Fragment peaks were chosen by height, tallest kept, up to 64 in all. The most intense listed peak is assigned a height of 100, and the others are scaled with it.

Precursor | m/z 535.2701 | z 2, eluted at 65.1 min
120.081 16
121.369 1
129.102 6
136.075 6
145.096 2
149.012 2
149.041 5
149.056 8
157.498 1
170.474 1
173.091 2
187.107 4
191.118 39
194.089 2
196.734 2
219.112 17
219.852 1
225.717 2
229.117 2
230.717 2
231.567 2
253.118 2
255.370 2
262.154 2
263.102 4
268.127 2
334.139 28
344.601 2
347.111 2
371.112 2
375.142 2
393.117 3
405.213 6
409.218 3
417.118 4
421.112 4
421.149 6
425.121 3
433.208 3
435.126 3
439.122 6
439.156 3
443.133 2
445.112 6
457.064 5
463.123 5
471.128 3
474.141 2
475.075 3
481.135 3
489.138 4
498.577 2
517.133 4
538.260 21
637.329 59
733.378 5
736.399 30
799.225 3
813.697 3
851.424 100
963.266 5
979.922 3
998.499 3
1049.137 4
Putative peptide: AFDVVERSF - 99%
Molecular formula: C49H72N12O15
Intensity explained: 68%
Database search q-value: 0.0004
Order taken from the database: S8-F9
Peak assignments: 253.118 [y2+] | 409.218 [y3+] | 538.260 [y4+] | 637.329 [y5+] | 736.399 [y6+] | 851.424 [y7+] | 998.499 [y8+] | 219.112 [b2+] | 334.139 [b3+] | 433.208 [b4+] | 191.118 [a2+] | 405.213 [a4+] | 229.117 [internal VE] | 263.102 [internal FD] | 120.081 [immonium F]

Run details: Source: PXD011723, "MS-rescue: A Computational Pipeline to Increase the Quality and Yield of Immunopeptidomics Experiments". Source organism: Homo sapiens. The peptides under study were measured in the absence of a protease digestion step. Spectrometer: Orbitrap Fusion Lumos.